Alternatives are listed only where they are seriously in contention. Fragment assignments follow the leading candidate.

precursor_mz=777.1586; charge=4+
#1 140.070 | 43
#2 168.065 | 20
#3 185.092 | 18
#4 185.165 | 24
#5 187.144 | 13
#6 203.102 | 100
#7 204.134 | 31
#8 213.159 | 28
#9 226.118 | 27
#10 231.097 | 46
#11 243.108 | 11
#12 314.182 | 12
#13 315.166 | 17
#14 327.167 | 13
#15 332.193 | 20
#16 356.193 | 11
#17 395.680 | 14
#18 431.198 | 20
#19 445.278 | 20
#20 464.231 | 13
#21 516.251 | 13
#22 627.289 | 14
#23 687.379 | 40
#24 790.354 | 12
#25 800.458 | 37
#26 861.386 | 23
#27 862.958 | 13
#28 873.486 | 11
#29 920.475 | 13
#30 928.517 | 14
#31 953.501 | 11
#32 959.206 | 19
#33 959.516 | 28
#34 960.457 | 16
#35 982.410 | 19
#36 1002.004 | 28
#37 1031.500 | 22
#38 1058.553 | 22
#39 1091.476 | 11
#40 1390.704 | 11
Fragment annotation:
203.102: a2
231.097: b2
687.379: y6
800.458: y7
204.134: y2
226.118: internal-PQ
1058.553: y9-NH3
332.193: y3
445.278: y4
315.166: y3-NH3
627.289: internal-PQTHY
928.517: y8
327.167: internal-PQT
790.354: internal-PQTHYY
314.182: y3-H2O
243.108: internal-NQ
1091.476: b9
356.193: internal-QLN
1390.704: y12
873.486: y15^2
Leading candidate: TEPQTHYYAVAVVKKNSNFQLNQLQGK, 0.90
PTMs: none
Theoretical neutral mass: 3104.6043 Da
Precursor mass error: +0.3 ppm
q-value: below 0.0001
Order taken from the database: T1-E2, P3-A9, V10-V12, V13-K15, N16-F19, N22-Q23, G26-K27

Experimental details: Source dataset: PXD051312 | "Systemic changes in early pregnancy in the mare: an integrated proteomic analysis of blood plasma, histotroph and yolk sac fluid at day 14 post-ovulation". The sample derives from Equus caballus. Digestion protease: trypsin. Spectra were acquired by HCD fragmentation.